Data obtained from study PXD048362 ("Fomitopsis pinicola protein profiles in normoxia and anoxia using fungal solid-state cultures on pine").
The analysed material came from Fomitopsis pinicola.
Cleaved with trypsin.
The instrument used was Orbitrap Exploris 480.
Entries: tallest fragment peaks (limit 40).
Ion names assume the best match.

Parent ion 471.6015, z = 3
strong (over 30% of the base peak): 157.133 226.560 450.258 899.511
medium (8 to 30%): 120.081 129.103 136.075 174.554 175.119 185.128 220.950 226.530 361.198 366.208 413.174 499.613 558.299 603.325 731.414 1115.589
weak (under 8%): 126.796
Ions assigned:
175.119  y1 +R
361.198  y2 +W
603.325  y4 +IE
731.414  y5 +K
366.208  y5²⁺
899.511  y7 +PA
450.258  y7²⁺
1115.589  y9 +TD
558.299  y9²⁺
185.128  b2 +AL
157.133  a2
Possible identities:
#1 ALITDPAKIEWR (0.99)
Precursor mass error: +0.2 ppm | Matched intensity: 55% | Backbone bonds with an ion: 7 of 11 | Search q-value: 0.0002 | Order not fixed by the main ion series: A1-L2, T4-D5, P6-A7, I9-E10